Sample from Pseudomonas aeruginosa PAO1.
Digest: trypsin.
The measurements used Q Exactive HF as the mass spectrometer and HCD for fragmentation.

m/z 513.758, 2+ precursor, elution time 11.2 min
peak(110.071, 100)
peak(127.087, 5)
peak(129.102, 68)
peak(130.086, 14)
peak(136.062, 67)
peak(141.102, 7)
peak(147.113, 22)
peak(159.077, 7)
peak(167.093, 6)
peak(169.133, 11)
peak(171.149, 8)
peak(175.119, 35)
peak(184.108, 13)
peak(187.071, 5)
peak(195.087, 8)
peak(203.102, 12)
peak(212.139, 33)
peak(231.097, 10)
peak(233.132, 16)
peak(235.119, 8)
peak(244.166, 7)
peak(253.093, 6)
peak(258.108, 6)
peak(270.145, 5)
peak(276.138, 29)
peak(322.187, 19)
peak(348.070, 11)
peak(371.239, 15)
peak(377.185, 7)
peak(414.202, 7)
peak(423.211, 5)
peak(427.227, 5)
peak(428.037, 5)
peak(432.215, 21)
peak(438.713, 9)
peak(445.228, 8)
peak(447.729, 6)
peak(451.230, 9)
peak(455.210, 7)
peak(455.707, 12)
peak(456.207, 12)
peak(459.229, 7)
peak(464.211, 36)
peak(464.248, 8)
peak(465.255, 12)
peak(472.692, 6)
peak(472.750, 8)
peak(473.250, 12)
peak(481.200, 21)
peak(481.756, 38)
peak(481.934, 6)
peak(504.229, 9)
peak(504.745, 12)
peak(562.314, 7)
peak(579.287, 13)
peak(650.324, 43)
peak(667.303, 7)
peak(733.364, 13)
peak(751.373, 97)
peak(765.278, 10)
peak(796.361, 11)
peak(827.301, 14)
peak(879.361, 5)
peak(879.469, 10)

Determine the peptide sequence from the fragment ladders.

The precursor's neutral mass is 1025.501 Da, given m/z 513.758 and charge 2+.

We read the y series from the C-terminus, starting from water plus a proton (19.018):
y1 175.119: +156.101 = R
y2 322.187: +147.068 = F
y3 451.230: +129.043 = E
y4 579.287: +128.057 = Q
y5 650.324: +71.037 = A
y6 751.373: +101.049 = T
y7 879.469: +128.096 = K
Remainder from the last y ion to MH+: 147.04 = M(+15.99)

Series: b; read from: N-terminus; start: a proton (1.007):
b2 276.138: +275.131 = a gap (could be F + Q, or K + M(+15.99), in either order)
b3 377.185: +101.047 = T

The sequence assigned to this spectrum is M[+15.9949]KTAQEFR, and its computed mass is 1025.496 Da.

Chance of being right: 0.99
Marked peaks: 175.119 = y1, 322.187 = y2, 451.230 = y3, 579.287 = y4, 650.324 = y5, 751.373 = y6, 879.469 = y7, 276.138 = b2, 377.185 = b3, 733.364 = y6-H2O, 212.139 = b2-CH4SO, 481.756 = parent-CH4SO(2+), 504.745 = parent-H2O(2+)